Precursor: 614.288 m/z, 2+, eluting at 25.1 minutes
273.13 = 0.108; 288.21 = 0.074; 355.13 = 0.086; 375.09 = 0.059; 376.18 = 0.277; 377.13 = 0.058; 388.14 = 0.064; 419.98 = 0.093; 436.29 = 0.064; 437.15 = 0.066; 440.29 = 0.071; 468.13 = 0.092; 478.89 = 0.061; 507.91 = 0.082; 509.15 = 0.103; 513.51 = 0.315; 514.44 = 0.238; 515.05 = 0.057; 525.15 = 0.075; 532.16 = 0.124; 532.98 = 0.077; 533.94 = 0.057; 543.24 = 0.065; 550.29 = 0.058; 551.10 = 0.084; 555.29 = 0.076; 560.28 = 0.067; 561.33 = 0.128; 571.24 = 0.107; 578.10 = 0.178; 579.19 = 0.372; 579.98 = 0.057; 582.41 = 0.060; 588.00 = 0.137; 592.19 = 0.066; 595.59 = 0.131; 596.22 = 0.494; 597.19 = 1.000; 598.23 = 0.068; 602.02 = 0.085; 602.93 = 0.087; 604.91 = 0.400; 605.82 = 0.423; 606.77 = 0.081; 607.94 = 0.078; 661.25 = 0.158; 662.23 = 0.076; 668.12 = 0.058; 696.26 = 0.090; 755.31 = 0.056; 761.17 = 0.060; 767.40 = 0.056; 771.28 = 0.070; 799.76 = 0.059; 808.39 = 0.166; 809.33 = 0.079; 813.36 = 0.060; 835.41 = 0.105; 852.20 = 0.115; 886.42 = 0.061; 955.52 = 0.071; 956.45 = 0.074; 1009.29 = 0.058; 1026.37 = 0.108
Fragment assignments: 273.13: b3, 376.18: y3, 377.13: y3 isotope, 419.98: b4, 513.51: y9++, 532.16: y5, 604.91: precursor-H2O++, 661.25: y6, 662.23: y6 isotope, 696.26: b6, 808.39: y7, 809.33: y7 isotope, 852.20: b8, 1009.29: y9-NH3, 1026.37: y9
Peptide call: SNAFM(+15.99)EGVTQK
Confidence: high
Other contenders: none in contention
Explained intensity: 27% | Measured neutral mass: 1226.561 Da | Residues the ladder does not order: S1-N2, G7-V8, T9-K11

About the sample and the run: Digestion was done with trypsin. The technique used to fragment the peptides was CID. The fragment scans are low resolution (about ±0.5 m/z).